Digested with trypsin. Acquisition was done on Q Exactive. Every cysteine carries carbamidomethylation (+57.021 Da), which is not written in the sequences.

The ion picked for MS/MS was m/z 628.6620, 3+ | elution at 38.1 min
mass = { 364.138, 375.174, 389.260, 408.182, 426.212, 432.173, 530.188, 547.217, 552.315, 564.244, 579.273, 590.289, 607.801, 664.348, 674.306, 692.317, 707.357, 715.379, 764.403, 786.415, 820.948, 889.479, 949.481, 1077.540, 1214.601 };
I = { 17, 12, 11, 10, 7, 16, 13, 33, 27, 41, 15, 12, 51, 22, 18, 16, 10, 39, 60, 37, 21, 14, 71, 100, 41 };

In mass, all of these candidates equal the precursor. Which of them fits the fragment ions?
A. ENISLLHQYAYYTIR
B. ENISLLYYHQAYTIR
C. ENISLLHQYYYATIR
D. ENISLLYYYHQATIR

(A)

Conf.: 0.99
Assignments: y8 at 1077.540 | y7 at 949.481 | y12^2 at 764.403 | y9^2 at 607.801 | y9 at 1214.601 | y5 at 715.379 | y6 at 786.415 | y4 at 552.315 | y10^2 at 664.348 | y13^2 at 820.948